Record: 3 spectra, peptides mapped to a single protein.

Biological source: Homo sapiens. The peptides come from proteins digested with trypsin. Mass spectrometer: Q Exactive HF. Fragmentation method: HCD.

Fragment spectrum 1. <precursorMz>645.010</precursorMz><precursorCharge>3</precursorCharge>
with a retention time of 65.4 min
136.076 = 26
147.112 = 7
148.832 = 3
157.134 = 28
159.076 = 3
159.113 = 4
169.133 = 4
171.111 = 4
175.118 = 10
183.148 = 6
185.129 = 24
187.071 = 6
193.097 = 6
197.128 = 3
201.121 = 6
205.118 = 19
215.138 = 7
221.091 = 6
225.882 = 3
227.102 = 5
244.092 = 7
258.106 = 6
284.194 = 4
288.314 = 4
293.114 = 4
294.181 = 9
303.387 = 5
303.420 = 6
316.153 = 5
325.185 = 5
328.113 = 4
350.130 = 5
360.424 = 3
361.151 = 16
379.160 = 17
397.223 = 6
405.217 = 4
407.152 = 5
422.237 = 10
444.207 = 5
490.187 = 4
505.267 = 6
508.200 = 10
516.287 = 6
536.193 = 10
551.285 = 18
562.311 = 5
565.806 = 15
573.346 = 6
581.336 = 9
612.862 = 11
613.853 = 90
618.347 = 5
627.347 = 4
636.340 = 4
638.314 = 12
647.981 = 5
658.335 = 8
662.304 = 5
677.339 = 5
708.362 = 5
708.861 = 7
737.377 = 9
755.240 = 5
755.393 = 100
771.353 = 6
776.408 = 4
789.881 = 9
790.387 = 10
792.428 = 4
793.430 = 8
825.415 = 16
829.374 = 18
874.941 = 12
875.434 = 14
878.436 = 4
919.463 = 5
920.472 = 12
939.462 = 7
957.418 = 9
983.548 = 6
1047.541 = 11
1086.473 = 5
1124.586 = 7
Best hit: ALVAYYQK[+57.0215]YVDEASKK [90%]
Marked peaks:
157.13  a2
136.08  Y immonium
185.13  b2
825.42  y13²⁺
874.94  y14²⁺
790.39  y12²⁺ iso1
789.88  y12²⁺
939.46  y8
708.86  y11²⁺ iso1
1124.59  y9
147.11  y1
708.36  y11²⁺
677.34  y6
562.31  y5
776.41  y7
284.19  b3

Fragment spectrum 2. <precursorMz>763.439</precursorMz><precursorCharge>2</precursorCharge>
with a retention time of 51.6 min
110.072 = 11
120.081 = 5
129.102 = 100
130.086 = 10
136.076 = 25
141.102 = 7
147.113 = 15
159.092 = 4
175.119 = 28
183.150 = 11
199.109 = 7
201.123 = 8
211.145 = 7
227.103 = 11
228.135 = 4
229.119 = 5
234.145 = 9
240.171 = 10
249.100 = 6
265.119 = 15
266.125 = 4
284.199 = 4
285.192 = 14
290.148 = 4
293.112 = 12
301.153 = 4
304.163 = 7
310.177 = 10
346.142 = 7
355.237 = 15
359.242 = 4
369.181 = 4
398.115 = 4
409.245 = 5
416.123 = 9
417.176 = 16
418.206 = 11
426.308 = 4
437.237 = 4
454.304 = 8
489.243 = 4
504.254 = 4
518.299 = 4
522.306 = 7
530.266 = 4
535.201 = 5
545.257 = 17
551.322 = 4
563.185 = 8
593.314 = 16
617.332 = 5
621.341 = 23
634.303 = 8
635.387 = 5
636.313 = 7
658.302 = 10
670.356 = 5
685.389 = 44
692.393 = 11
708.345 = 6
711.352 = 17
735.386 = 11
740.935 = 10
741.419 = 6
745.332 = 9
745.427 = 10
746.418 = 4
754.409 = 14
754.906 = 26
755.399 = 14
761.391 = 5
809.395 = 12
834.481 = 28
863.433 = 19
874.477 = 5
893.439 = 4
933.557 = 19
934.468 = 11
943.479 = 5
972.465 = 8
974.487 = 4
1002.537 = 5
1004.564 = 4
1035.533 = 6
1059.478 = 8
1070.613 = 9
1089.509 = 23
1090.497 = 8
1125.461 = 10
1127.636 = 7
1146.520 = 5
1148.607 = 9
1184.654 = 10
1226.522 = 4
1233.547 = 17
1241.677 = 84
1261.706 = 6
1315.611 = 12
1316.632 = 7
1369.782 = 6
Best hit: [+57.0215]-VKGGGHVAQIYAIR [85%]; or anything else [15%]
Marked peaks:
129.10  a1
1241.68  y12
685.39  y13²⁺
834.48  y7
175.12  y1
136.08  Y immonium
621.34  y12²⁺
933.56  y8
593.31  b6
285.19  b2
110.07  H immonium
692.39  b7
1184.65  y11
1070.61  y9
522.31  y4
1127.64  y10
1369.78  y13
635.39  y5
1004.56  b10
359.24  y3
746.42  y6-NH3
437.24  b9-H2O²⁺

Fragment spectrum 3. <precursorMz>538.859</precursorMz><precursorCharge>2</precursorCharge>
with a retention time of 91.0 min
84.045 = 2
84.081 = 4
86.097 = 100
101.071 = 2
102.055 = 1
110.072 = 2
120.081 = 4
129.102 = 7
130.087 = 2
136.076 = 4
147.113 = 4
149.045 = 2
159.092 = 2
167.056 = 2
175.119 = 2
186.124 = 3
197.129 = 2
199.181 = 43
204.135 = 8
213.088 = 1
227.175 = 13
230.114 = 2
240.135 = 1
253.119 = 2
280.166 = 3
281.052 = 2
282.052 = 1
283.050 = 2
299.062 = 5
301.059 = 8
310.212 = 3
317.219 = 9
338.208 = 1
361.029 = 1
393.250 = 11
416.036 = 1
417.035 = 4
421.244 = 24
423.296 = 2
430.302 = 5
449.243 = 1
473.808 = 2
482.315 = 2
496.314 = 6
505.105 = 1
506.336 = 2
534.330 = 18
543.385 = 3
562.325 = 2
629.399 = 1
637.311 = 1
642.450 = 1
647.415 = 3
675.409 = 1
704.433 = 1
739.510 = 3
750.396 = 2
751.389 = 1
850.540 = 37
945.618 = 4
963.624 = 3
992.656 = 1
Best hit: LLE[-18.0106]PVLLLGK [90%]
Marked peaks:
86.10  L/I immonium
199.18  a2
850.54  y8
421.24  int. LE[-18.0106]PV
534.33  b5
227.18  b2
317.22  y3
204.14  y2
129.10  y1-H2O
430.30  y4
945.62  y9-H2O
84.08  K-NH3 immonium
147.11  y1
543.39  y5
186.12  y2-H2O
739.51  y7
310.21  a3
647.42  b6
963.62  y9
506.34  a5
130.09  y1-NH3
423.30  int. PVLL
197.13  int. PV
482.32  y9²⁺
473.81  y9-NH3²⁺
338.21  b3
642.45  y6
629.40  b6-H2O

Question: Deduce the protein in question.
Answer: Small ribosomal subunit protein uS9 (RPS16, P62249).

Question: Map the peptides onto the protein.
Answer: LLEPVLLLGK (51-60), VKGGGHVAQIYAIR (72-85), ALVAYYQKYVDEASKK (91-106).

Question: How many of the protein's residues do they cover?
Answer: 40 of 146 residues covered (27%).